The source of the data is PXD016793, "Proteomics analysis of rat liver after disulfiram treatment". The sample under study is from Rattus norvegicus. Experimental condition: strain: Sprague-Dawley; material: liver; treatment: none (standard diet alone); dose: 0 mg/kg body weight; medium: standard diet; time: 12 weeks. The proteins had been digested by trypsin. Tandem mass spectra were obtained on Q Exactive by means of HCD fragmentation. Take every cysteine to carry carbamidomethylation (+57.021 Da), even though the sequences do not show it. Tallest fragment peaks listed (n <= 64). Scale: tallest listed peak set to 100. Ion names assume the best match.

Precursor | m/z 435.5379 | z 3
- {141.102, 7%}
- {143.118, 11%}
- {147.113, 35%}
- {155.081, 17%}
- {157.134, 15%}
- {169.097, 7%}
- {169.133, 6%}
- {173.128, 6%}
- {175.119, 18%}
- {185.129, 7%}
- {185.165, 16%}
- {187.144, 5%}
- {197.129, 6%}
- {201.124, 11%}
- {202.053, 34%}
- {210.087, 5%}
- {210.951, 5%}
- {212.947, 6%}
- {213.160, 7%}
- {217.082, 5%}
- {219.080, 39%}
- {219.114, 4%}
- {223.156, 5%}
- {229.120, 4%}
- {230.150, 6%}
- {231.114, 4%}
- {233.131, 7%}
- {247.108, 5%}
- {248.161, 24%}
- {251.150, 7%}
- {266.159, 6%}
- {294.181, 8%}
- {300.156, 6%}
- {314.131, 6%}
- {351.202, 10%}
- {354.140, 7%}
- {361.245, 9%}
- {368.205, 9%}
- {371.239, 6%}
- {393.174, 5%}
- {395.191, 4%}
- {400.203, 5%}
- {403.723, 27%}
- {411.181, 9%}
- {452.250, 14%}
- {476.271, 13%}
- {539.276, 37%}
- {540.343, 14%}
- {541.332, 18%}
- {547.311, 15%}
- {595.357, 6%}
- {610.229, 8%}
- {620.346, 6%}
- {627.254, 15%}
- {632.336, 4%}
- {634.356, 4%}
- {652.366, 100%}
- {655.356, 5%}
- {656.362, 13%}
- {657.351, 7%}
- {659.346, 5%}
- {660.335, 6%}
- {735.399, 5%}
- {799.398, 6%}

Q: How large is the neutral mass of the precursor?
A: Taking the proton mass 1.00728 off the m/z and then multiplying by 3 gives 1303.592 Da.

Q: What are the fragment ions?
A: 147.113 y(1), 248.161 y(2), 627.254 b(5), 547.311 y(5), 476.271 y(4), 361.245 y(3), 411.181 b(3), 660.335 y(6)-H2O, 230.150 y(2)-H2O, 314.131 b(5)(2+), 393.174 b(3)-H2O

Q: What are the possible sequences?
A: CLHTDMADITK
Reliability: almost certain
Looks chimeric with: AM(+15.99)LSTGFK/2 at m/z 435.72, with 219.080 b(2), 294.181 y(2), 351.202 y(3), 452.250 y(4), 652.366 y(6), 799.398 y(7)